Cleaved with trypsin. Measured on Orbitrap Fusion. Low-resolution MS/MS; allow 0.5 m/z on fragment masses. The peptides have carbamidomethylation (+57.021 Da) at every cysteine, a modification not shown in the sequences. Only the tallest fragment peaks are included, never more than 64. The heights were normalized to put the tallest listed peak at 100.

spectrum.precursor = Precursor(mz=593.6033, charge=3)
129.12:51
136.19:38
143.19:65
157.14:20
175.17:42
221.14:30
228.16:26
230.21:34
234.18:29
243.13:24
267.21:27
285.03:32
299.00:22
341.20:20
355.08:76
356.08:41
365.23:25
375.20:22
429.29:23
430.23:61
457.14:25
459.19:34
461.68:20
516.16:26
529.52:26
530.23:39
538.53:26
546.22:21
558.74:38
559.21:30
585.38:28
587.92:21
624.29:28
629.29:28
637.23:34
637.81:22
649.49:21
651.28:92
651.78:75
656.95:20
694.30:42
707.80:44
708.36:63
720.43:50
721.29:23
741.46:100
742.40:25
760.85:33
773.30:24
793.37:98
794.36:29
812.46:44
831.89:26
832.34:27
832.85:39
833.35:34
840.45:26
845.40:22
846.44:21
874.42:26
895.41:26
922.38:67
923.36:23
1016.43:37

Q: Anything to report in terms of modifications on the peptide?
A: No, nothing to report.

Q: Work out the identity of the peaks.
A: y2 (234.18), y3 (365.23), y7 (720.43), y8^2 (429.29), b3 (375.20), b6 (793.37), b7 (922.38), b7^2 (461.68), b8^2 (530.23), b9^2 (558.74), b11^2 (651.28), b12^2 (707.80), b13^2 (773.30), b13^3 (516.16), y1-18 (129.12), b10-18^2 (585.38), y14^2 or y8-17 (840.45), parent-18^3 (587.92), y7+i (721.29), b6+i (794.36), b7+i (923.36)

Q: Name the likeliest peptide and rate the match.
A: VCDRFDEHGANLMSK
Assignment confidence: 0.99

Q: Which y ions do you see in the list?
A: y2, y3, y7 and y8.